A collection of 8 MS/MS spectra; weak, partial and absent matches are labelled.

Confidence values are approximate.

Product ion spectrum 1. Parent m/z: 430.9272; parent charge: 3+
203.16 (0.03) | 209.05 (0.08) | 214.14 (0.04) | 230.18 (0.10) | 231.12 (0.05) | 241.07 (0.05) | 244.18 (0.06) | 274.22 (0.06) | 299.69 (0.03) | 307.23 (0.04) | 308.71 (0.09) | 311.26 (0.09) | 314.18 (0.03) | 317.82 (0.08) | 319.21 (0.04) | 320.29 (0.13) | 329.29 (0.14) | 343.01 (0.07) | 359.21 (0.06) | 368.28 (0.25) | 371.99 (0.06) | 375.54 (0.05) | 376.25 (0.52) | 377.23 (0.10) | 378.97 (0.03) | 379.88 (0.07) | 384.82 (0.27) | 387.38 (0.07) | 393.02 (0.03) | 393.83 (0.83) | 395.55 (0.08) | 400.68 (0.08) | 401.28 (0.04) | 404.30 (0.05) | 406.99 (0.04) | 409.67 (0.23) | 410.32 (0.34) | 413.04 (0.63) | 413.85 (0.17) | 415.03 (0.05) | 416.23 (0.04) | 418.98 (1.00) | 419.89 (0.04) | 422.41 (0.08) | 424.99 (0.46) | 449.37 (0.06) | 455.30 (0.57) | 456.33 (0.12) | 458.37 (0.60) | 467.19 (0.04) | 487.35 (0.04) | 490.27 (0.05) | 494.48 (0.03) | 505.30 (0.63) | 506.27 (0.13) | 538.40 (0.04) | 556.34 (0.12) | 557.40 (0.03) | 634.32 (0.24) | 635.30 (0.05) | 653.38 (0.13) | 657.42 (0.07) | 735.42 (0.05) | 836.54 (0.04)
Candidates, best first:
1. K[TMT6plex]PTTEEK[TMT6plex], probability 90%
Modifications: a TMT 6/10/11-plex tag on K1 and a TMT 6/10/11-plex tag on K7 | Elemental formula: C51[13C]8H101N11[15N]2O18 | Bonds covered: 5 of 6 | Source protein: Large ribosomal subunit protein uL4 (RPL4, P36578) | Protein positions: 417-423
Assignments: 317.82 y3^2 | 320.29 b4-18^2 | 329.29 b4^2 | 368.28 y4^2 | 376.25 y1 | 377.23 y1 iso1 | 384.82 b5-18^2 | 393.83 b5^2 | 409.67 y5-18^2 | 418.98 y5^2 | 424.99 precursor-18^3 | 455.30 b2 | 456.33 b2 iso1 | 458.37 b6^2 | 505.30 y2 | 506.27 y2 iso1 | 556.34 b3 | 557.40 b3 iso1 | 634.32 y3 | 635.30 y3 iso1 | 657.42 b4 | 735.42 y4 | 836.54 y5

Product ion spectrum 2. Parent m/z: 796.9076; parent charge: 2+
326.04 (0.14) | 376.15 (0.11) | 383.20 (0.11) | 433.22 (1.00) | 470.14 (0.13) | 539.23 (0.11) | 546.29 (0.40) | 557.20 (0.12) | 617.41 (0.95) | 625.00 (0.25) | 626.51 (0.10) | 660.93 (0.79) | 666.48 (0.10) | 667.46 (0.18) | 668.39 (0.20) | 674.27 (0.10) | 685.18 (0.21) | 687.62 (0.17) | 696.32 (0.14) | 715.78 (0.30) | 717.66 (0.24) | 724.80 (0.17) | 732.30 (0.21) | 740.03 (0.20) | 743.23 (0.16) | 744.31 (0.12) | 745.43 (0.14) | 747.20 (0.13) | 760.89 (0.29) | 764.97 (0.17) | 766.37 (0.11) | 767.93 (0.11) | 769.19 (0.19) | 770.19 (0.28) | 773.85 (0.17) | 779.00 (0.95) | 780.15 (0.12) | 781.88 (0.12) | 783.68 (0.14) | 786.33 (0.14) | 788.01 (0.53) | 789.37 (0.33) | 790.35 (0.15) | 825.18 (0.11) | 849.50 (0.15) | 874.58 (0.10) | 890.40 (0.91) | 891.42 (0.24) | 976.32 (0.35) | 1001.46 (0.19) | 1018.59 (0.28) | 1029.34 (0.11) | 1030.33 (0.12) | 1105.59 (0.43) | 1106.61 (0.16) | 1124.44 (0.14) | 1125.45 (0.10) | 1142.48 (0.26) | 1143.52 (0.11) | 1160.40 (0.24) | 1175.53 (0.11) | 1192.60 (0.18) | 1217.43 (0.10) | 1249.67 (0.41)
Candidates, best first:
1. GSGAAGSSQTGDALGK[TMT6plex], probability 99%
Modifications: a TMT 6/10/11-plex tag on K16 | Elemental formula: C61[13C]4H110N19[15N]O26 | Bonds covered: 14 of 15 | Source protein: Transcription factor 4 (TCF4, P15884) | Protein positions: 311-326
Assignments: 326.04 b5-18 | 376.15 y1 | 433.22 y2 | 470.14 b7-18 | 546.29 y3 | 557.20 b8-18 | 617.41 y4 | 660.93 y12^2 | 685.18 b9-18 | 696.32 y13^2 | 724.80 y14^2 | 732.30 y5 | 786.33 b10-18 | 788.01 precursor-18^2 | 789.37 y6 | 790.35 y6 iso1 | 890.40 y7 | 891.42 y7 iso1 | 976.32 b12 | 1001.46 y8-17 | 1018.59 y8 | 1029.34 b13-18 | 1030.33 b13-17 | 1105.59 y9 | 1106.61 y9 iso1 | 1142.48 b14-18 | 1143.52 b14-18 iso1 | 1160.40 b14 | 1175.53 y10-17 | 1192.60 y10 | 1217.43 b15 | 1249.67 y11

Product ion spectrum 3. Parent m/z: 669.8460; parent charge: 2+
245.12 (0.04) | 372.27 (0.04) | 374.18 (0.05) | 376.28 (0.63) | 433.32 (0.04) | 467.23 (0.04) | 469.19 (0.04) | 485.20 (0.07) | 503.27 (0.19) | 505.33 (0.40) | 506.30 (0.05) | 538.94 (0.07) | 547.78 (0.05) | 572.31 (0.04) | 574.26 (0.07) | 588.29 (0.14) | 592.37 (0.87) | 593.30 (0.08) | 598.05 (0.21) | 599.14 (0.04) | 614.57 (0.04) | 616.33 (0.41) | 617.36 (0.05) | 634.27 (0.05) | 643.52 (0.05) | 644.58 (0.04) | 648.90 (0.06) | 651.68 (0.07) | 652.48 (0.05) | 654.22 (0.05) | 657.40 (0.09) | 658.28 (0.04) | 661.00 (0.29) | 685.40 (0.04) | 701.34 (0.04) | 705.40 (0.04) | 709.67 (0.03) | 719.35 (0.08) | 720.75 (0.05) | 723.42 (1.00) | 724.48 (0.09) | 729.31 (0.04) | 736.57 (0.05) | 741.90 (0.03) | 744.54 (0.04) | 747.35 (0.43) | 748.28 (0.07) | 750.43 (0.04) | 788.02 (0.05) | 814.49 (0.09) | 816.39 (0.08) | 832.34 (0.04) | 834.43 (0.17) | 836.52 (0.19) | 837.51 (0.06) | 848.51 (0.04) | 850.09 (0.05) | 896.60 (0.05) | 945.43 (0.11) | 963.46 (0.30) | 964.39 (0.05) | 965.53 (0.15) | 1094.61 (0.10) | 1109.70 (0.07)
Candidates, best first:
1. LMEEIMSEK[TMT6plex], probability 99%
Modifications: a TMT 6/10/11-plex tag on K9 | Elemental formula: C54[13C]4H100N11[15N]O19S2 | Bonds covered: 7 of 8 | Source protein: Probable ATP-dependent RNA helicase DDX5 (DDX5, P17844) | Protein positions: 332-340
Assignments: 245.12 b2 | 374.18 b3 | 376.28 y1 | 485.20 b4-18 | 503.27 b4 | 505.33 y2 | 506.30 y2 iso1 | 547.78 y7^2 | 574.26 y3-18 | 588.29 a5 | 592.37 y3 | 593.30 y3 iso1 | 616.33 b5 | 617.36 b5 iso1 | 661.00 precursor-18^2 | 705.40 y4-18 | 719.35 a6 | 723.42 y4 | 724.48 y4 iso1 | 729.31 b6-18 | 747.35 b6 | 748.28 b6 iso1 | 816.39 b7-18 | 834.43 b7 | 836.52 y5 | 837.51 y5 iso1 | 945.43 b8-18 | 963.46 b8 | 964.39 b8 iso1 | 965.53 y6 | 1094.61 y7

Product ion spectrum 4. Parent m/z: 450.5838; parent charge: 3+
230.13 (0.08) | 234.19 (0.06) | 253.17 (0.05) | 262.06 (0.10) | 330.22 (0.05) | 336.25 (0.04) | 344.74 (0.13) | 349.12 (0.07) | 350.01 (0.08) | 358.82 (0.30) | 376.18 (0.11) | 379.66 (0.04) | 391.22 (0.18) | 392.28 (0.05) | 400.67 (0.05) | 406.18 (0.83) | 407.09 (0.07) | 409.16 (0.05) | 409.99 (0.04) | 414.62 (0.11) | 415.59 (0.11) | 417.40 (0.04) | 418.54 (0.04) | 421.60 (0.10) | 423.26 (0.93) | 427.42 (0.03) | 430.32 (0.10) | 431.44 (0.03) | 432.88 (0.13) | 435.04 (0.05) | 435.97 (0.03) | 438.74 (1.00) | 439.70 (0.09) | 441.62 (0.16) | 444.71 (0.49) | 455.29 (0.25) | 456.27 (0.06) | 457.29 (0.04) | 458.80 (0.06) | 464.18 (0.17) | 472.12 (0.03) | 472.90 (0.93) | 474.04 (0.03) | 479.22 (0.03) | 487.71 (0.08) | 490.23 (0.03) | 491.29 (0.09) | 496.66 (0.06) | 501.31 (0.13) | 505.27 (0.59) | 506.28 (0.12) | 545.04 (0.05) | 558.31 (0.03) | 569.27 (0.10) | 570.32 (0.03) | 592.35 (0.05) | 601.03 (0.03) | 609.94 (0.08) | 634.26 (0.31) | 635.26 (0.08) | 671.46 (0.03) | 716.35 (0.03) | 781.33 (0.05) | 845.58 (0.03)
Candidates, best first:
1. K[TMT6plex]PNFEVGSSR, probability 95%
Modifications: a TMT 6/10/11-plex tag on K1 | Elemental formula: C56[13C]4H97N16[15N]O18 | Bonds covered: 8 of 9 | Source protein: Anamorsin (CIAPIN1, Q6FI81) | Protein positions: 163-172
Assignments: 253.17 y5^2 | 262.06 y2 | 330.22 a1 | 349.12 y3 | 358.82 b4^2 | 391.22 y7^2 | 406.18 y4 | 407.09 y4 iso1 | 423.26 b5^2 | 444.71 precursor-18^3 | 455.29 b2 | 456.27 b2 iso1 | 464.18 b6-17^2 or b6-18^2 | 472.90 b6^2 | 496.66 y9^2 | 501.31 b7^2 | 505.27 y5 | 506.28 y5 iso1 | 569.27 b3 | 570.32 b3 iso1 | 634.26 y6 | 635.26 y6 iso1 | 716.35 b4 | 781.33 y7 | 845.58 b5

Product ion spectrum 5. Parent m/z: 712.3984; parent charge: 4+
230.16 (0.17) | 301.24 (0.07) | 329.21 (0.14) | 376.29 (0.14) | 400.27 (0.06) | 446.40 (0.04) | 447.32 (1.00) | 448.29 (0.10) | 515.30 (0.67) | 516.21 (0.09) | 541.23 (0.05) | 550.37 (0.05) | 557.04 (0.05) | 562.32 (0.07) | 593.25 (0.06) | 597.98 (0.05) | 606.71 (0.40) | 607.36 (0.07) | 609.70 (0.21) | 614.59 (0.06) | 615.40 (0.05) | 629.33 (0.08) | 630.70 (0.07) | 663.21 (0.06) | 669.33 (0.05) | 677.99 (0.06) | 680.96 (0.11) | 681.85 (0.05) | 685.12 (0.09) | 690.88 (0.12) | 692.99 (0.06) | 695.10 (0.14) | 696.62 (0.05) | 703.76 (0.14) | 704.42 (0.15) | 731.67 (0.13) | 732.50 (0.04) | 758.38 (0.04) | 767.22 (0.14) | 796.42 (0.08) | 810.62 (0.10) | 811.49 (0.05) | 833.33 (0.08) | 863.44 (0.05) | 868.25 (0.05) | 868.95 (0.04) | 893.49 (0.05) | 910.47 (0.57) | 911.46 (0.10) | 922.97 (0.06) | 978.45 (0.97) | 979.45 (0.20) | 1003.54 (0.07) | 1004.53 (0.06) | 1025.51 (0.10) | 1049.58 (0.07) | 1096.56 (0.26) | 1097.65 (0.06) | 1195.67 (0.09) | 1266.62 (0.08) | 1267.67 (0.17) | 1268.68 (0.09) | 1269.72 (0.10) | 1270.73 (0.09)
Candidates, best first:
1. TPAK[TMT6plex]VEDAADSATK[TMT6plex]PENLSSK[TMT6plex], probability 90%
Modifications: a TMT 6/10/11-plex tag on K4, a TMT 6/10/11-plex tag on K14 and a TMT 6/10/11-plex tag on K21 | Elemental formula: C114[13C]12H211N28[15N]3O42 | Bonds covered: 9 of 20 | Source protein: Proliferation marker protein Ki-67 (MKI67, P46013) | Protein positions: 401-421
Assignments: 376.29 y1 | 550.37 y3 | 557.04 b9^2 | 614.59 b10^2 | 680.96 y8^2 | 690.88 b16^3 | 731.67 y9^2 | 767.22 y10^2 | 810.62 y11^2 | 868.25 y12^2 | 1003.54 y7

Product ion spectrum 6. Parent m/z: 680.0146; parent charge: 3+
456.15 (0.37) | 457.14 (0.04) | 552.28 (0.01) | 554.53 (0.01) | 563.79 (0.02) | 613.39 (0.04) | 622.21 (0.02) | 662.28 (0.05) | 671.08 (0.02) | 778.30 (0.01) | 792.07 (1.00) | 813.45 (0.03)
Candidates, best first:
1. AVHGVEETSSEVK[TMT6plex]PPNE, probability 60%
Assignments: 456.15 y4 | 457.14 y4 iso1 | 613.39 b12^2 | 792.07 b13^2 | 813.45 y5

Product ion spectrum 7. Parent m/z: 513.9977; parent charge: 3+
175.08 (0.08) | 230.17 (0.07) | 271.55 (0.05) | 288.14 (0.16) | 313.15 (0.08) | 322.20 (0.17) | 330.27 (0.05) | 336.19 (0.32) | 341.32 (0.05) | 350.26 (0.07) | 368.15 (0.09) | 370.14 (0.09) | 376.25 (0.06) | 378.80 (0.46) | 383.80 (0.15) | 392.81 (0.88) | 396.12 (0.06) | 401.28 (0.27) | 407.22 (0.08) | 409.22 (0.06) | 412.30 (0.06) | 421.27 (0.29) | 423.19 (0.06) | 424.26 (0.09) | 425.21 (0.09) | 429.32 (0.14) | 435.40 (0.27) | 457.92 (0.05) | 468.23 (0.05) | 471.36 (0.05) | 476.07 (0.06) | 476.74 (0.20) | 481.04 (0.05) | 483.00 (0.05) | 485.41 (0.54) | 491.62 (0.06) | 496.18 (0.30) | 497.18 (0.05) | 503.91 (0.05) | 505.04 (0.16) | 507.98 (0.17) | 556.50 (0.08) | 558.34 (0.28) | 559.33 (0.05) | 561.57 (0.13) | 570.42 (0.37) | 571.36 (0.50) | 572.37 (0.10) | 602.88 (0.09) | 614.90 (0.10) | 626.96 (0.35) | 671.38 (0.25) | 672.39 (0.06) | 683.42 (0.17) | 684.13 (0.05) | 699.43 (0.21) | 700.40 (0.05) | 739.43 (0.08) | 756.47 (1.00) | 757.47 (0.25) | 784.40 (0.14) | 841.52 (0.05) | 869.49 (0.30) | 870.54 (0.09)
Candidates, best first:
1. AK[TMT6plex]ELLGQGLLLR, probability 99%
Modifications: a TMT 6/10/11-plex tag on K2 | Elemental formula: C67[13C]4H127N18[15N]O18 | Bonds covered: 9 of 11
Assignments: 175.08 y1 | 288.14 y2 | 336.19 b4^2 | 350.26 y6^2 | 378.80 y7^2 | 392.81 b5^2 | 401.28 y3 | 421.27 b6^2 | 429.32 b2 | 435.40 y8^2 | 476.74 b7-17^2 or b7-18^2 | 485.41 b7^2 | 507.98 precursor-18^3 | 556.50 y10^2 | 558.34 b3 | 559.33 b3 iso1 | 570.42 b9^2 | 571.36 y5 | 572.37 y5 iso1 | 626.96 b10^2 | 671.38 b4 | 672.39 b4 iso1 | 683.42 b11^2 | 699.43 y6 | 700.40 y6 iso1 | 739.43 y7-17 | 756.47 y7 | 757.47 y7 iso1 | 784.40 b5 | 841.52 b6 | 869.49 y8 | 870.54 y8 iso1

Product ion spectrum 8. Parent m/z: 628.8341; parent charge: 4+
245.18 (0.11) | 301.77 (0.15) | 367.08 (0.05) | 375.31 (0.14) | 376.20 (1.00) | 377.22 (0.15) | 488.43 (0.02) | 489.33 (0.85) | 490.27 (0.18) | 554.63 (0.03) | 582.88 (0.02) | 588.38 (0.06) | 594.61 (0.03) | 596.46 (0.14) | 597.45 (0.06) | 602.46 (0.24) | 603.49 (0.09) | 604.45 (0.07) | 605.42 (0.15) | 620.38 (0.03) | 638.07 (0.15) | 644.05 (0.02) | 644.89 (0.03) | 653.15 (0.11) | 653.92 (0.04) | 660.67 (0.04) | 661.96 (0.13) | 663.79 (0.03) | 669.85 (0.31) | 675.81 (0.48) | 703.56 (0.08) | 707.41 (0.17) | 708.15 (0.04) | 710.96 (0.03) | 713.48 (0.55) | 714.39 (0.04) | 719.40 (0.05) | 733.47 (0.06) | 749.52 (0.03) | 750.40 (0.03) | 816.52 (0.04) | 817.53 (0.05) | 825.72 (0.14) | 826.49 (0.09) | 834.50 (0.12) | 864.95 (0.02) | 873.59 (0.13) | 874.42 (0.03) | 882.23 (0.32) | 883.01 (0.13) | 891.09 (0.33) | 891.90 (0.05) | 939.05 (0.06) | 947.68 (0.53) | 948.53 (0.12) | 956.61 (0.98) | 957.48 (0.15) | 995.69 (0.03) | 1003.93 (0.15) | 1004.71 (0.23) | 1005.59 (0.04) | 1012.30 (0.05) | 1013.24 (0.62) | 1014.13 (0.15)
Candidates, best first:
1. [TMT6plex]-QMVDMLVESSSN[Deamidated]VEMILK[TMT6plex], probability 70%
2. [TMT6plex]-Q[Deamidated]MVDMLVESSSNVEMILK[TMT6plex], probability 20%
Source protein: Ryanodine receptor 1 (RYR1, P21817) | Protein positions: 4042-4059
Assignments (top candidate): 245.18 y2^2 or b2^2 | 301.77 y3^2 | 376.20 y1 | 377.22 y1 iso1 | 489.33 y2 or b2 | 588.38 b3 | 602.46 y3 | 603.49 y3 iso1 | 669.85 y10^2 | 675.81 b10^2 | 733.47 y4 | 825.72 b13^2 | 834.50 b5

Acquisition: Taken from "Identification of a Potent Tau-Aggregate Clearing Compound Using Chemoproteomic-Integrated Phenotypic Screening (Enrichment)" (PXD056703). The sample derives from Homo sapiens. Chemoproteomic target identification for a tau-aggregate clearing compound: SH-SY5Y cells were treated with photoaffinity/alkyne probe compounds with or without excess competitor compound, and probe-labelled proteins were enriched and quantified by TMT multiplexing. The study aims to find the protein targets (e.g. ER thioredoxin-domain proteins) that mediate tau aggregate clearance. Experimental condition: strain: SH-SY5Y; material: cell lysate; extract: streptavidin enrichment of probe-labelled proteins. Peptides were generated by digestion with trypsin. Run on Orbitrap Fusion Lumos, fragmented with CID. Fragment tolerance: 0.5 m/z.